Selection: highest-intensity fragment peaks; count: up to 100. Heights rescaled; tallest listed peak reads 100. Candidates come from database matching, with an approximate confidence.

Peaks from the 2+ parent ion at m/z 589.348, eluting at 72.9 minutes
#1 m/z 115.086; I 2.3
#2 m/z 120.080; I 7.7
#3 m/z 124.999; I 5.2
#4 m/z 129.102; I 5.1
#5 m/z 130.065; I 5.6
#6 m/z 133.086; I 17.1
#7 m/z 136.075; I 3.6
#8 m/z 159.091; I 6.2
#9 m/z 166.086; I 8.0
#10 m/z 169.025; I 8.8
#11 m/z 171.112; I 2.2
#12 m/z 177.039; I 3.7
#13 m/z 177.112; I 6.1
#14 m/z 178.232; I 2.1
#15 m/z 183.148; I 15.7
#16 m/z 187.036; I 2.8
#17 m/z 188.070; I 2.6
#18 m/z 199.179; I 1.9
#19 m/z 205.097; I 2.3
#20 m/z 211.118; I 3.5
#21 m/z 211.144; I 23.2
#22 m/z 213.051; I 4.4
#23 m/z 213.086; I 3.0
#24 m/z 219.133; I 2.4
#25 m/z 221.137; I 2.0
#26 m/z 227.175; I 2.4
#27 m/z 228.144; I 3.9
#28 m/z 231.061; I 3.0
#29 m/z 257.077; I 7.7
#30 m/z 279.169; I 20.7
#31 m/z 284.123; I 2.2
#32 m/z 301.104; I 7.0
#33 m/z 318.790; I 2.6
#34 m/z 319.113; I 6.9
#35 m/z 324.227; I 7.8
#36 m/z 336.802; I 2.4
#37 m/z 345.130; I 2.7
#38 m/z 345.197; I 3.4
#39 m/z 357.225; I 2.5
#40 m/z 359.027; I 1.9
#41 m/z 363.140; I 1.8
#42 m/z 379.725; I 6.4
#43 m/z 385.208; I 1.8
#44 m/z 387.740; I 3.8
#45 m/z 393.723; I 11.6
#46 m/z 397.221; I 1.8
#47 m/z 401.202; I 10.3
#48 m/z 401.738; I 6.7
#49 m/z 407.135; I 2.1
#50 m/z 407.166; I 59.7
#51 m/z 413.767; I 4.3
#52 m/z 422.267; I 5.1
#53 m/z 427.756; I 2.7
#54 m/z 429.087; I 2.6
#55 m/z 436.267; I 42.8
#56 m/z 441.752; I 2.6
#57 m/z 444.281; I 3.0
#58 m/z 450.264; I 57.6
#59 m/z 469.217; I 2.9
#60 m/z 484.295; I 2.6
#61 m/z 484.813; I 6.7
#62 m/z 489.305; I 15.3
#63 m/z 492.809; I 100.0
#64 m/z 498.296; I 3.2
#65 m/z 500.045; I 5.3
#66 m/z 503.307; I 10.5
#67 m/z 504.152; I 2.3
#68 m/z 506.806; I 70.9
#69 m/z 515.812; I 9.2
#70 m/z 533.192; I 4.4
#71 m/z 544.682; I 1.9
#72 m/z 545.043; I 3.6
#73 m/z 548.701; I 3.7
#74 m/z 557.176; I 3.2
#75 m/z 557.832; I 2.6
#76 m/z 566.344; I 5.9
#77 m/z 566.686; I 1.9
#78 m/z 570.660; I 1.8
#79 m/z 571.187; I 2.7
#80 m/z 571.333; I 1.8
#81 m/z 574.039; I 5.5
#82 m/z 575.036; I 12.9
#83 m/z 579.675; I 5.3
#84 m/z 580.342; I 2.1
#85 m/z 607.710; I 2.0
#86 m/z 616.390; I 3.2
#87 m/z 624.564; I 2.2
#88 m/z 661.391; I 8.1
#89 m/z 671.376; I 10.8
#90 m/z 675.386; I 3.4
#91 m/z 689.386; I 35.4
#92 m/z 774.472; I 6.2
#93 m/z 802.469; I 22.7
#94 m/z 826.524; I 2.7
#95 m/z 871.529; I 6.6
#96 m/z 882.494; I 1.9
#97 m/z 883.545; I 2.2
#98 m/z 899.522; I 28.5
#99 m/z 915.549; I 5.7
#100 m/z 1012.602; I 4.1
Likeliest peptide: ARFKWPLLF
P(correct): 99%
Modified residues: none; Chemical formula: C61H88N14O10; Monoisotopic mass: 1176.6808 Da; Cleavages seen: 6 of 8; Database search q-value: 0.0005; Protein match: Unconventional myosin-VIIa (MYO7A, Q13402); Location: 1462-1470; Taxon: Homo sapiens; Order not shown by the fragments: A1-R2, F3-K4
What each peak is:
* 120.080 = imm(F)
* 159.091 = imm(W)
* 166.086 = y1
* 211.118 = b2-NH3
* 228.144 = b2
* 279.169 = y2
* 324.227 = internal-PLL
* 345.197 = b5++
* 385.208 = b6-NH3++
* 393.723 = b6++
* 397.221 = internal-WPL
* 441.752 = b7-NH3++
* 450.264 = b7++
* 489.305 = y4
* 498.296 = b8-NH3++
* 503.307 = b4
* 506.806 = b8++
* 580.342 = precursor-H2O++
* 661.391 = a5
* 671.376 = b5-H2O
* 675.386 = y5
* 689.386 = b5
* 871.529 = a7
* 882.494 = b7-NH3
* 899.522 = b7
* 1012.602 = b8

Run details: Taxon: Homo sapiens. HLA ligandomics of clear cell renal cell carcinoma tumors, paired non-tumor kidney tissue and benign tissues was used to find tumor-exclusive HLA-presented peptides. These were intersected with ccRCC-enriched pathway genes from transcriptomics to propose immunotherapy targets. Sample conditions: material: tumor tissue; clinical group: clear cell renal cell carcinoma; extract: HLA class I peptides (W6/32 immunoprecipitation). No digest: the peptides were measured without adding a protease. The spectra come from LTQ Orbitrap, and fragmentation was by HCD.